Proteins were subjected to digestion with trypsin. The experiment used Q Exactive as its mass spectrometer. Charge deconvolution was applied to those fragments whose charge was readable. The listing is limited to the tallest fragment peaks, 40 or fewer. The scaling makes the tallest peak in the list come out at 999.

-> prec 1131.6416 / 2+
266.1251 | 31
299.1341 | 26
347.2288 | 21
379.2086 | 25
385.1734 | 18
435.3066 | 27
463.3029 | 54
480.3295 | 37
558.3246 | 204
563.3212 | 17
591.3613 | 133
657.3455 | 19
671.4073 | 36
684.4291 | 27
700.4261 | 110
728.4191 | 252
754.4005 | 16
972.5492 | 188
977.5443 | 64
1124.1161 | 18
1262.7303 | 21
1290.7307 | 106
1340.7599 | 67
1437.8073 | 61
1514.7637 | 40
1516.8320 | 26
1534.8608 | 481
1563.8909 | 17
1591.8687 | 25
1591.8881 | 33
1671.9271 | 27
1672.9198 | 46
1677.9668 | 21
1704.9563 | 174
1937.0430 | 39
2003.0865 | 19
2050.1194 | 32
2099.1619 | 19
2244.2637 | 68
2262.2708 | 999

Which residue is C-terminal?
K (lysine).

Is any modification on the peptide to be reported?
Modifications to report: none.

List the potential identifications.
VILHQHPPGPTIPGFLPNSLK (99%)

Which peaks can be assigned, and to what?
266.13 is HQ internal; 299.13 is PNS internal; 347.23 is y3; 379.21 is LHQ internal; 435.31 is a4; 463.30 is b4; 558.32 is y5; 563.32 is PPGPTI internal; 591.36 is b5; 671.41 is y6; 700.43 is a6; 728.42 is b6; 972.55 is y9; 1262.73 is a12; 1290.73 is b12; 1340.76 is y13; 1437.81 is y14; 1534.86 is y15; 1591.87 is b15; 1671.93 is y16; 1672.92 is y16 isotope; 1704.96 is b16; 1937.04 is y18; 2003.09 is b19; 2050.12 is y19; 2262.27 is prec

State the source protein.
Failed axon connections homolog (NEMVEDRAFT_v1g98829, A7RZI7), residues 1 to 21.